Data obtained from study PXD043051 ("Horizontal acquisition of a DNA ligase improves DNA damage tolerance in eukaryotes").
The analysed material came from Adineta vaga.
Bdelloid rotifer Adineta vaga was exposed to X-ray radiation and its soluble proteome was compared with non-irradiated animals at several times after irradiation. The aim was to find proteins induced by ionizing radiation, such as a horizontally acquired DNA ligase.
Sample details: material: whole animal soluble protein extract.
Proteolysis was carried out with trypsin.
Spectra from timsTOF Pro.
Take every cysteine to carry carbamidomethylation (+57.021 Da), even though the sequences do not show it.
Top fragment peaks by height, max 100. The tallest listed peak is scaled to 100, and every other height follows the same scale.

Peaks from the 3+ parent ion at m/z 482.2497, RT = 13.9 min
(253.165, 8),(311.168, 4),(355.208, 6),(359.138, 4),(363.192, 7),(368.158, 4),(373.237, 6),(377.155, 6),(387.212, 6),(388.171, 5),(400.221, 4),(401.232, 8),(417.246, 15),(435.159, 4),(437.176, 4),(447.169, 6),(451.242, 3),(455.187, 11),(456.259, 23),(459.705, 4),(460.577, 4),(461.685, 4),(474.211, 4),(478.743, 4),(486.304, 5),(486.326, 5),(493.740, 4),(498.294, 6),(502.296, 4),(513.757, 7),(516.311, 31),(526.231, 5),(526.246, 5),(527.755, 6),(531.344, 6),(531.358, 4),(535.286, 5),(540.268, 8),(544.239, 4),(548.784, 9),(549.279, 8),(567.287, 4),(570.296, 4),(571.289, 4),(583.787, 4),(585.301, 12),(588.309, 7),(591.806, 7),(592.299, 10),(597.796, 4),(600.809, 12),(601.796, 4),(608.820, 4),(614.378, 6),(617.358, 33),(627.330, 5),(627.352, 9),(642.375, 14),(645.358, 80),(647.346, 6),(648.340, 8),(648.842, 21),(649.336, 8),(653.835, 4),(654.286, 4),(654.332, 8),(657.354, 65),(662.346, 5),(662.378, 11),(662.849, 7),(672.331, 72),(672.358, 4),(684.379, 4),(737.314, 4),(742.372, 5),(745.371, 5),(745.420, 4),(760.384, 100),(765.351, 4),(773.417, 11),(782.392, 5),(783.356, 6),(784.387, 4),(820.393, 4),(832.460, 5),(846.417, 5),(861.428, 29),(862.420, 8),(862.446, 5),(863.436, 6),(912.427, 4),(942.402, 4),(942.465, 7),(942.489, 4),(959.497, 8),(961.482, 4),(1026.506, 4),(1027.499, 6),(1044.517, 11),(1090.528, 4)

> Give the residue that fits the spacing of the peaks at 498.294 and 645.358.
The gap is 147.064, which matches phenylalanine (F), residue mass 147.068.

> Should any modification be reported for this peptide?
No, there is none to report.

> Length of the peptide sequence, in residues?
It has 12 residues.

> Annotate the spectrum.
- 355.208: y3
- 368.158: internal ETH
- 373.237: a3
- 387.212: b6(2+)
- 401.232: b3
- 455.187: internal SETH
- 456.259: y4
- 498.294: b4
- 513.757: y9-H2O(2+)
- 567.287: y5-H2O
- 585.301: y5
- 591.806: y10-H2O(2+)
- 592.299: y10-NH3(2+)
- 600.809: y10(2+)
- 617.358: a5
- 627.352: b5-H2O
- 645.358: b5
- 648.340: y11-H2O(2+)
- 648.842: y11-NH3(2+)
- 654.332: y6-H2O
- 657.354: y11(2+)
- 672.331: y6
- 745.420: a6
- 773.417: b6
- 782.392: y7-H2O
- 783.356: y7-NH3
- 1026.506: y9-H2O
- 1027.499: y9-NH3
- 1044.517: y9
- 1090.528: b9

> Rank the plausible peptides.
1. MLRPFQSETHAK (99%)

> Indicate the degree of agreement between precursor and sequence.
That is an error of -1.4 ppm, since the calculated m/z is 482.2504.

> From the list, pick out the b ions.
b3, b4, b5, b6 and b9.

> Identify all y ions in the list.
y3, y4, y5, y6, y9, y10 and y11.

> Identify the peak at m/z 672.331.
m/z 672.331 is assigned as y6, that is, the last 6 residues (SETHAK), charge 1+.